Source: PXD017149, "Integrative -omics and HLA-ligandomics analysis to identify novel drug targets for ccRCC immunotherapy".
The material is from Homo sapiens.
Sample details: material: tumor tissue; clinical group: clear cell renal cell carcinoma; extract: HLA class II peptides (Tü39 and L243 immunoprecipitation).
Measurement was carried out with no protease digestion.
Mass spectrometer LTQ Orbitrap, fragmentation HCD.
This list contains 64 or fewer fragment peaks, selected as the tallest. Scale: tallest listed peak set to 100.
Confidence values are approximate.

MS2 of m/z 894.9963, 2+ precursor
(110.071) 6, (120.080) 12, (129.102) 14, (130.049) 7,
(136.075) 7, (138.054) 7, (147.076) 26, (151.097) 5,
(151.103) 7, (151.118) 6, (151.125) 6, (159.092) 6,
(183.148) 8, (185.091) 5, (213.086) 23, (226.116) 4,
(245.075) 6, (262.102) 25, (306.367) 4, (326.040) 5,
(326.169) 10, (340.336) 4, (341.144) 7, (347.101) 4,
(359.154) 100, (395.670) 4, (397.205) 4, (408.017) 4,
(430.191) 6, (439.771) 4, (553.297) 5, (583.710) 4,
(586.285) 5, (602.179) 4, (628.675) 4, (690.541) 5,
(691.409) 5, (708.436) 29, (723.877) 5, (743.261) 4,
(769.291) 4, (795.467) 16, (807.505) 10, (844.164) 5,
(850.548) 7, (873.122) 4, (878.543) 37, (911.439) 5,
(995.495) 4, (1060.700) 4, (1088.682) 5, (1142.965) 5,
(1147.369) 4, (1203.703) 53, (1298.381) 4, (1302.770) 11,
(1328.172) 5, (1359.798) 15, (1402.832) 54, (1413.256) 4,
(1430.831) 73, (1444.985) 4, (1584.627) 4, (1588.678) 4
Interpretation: RLPIIDVAPLDVGAPDQ, probability 99%
Mods: none; Elemental formula: C80H133N21O25; Calculated monoisotopic mass: 1787.9781 Da; Intensity explained: 72%; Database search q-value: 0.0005
What each peak is: 130.05 is y1-NH3+, 147.08 is y1+, 185.09 is int PD-CO, 213.09 is int PD, 226.12 is int GAP, 245.08 is y2-NH3+, 262.10 is y2+, 326.17 is int PLD, 341.14 is y3-H2O+, 359.15 is y3+, 397.21 is int APLD, 430.19 is y4+, 439.77 is b8++, 553.30 is int PLDVGA, 586.29 is y6+, 691.41 is b6-NH3+, 708.44 is b6+, 807.51 is b7+, 850.55 is a8+, 878.54 is b8+, 911.44 is y9+, 1088.68 is b10+, 1203.70 is b11+, 1302.77 is b12+, 1359.80 is b13+, 1402.83 is a14+, 1430.83 is b14+